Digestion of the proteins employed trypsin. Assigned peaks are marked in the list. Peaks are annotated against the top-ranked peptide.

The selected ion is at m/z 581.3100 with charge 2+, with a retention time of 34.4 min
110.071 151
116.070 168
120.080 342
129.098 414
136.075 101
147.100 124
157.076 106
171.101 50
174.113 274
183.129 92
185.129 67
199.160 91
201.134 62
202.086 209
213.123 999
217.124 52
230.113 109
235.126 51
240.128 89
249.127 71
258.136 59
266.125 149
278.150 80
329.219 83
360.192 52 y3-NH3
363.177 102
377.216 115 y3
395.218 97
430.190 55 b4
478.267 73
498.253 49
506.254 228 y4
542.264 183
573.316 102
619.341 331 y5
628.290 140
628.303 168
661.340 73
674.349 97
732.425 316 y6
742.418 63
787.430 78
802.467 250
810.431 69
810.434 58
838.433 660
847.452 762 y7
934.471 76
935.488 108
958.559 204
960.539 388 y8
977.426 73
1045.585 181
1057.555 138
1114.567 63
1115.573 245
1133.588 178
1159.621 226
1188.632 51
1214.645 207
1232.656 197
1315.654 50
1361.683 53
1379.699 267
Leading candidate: NSLDLLETTR
P(correct): 99%
Modified residues: none
Molecular formula: C48H84N14O19
Calculated mass: 1160.6037 Da
Error: +1.5 ppm
Explained intensity: 21%
Neutral mass: 1160.605 Da